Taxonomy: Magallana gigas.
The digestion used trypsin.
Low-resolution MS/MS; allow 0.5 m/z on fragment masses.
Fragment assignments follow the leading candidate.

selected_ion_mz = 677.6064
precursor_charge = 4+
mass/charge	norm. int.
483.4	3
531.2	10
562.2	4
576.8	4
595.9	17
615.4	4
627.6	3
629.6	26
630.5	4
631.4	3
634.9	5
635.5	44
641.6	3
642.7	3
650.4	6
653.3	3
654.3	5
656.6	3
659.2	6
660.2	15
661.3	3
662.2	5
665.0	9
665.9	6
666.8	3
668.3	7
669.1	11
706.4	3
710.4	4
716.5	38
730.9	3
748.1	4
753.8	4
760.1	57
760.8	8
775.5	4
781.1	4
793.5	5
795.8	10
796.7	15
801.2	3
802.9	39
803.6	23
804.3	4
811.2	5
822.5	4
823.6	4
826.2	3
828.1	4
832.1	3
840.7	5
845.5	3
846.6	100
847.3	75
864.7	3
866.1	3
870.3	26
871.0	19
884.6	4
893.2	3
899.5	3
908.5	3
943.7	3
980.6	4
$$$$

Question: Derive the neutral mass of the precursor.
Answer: Evaluating 4 × (m/z − 1.00728) gives 2706.396 Da.

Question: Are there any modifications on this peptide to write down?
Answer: Modifications to report: none.

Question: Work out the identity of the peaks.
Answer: 668.3 -> y6, 795.8 -> y15^2, 595.9 -> y17^3, 629.6 -> y18^3, 716.5 -> y20^3, 760.1 -> y21^3, 802.9 -> y22^3, 846.6 -> y23^3, 870.3 -> y24^3, 562.2 -> b5, 822.5 -> b7, 531.2 -> y5 or y15^3

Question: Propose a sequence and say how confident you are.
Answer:
* VAMEMLFTGHPITAQDALLHGLVSR: secure

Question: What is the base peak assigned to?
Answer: Peak m/z 846.6 -> y23^3: the last 23 residues (MEMLFTGHPITAQDALLHGLVSR), charge 3+.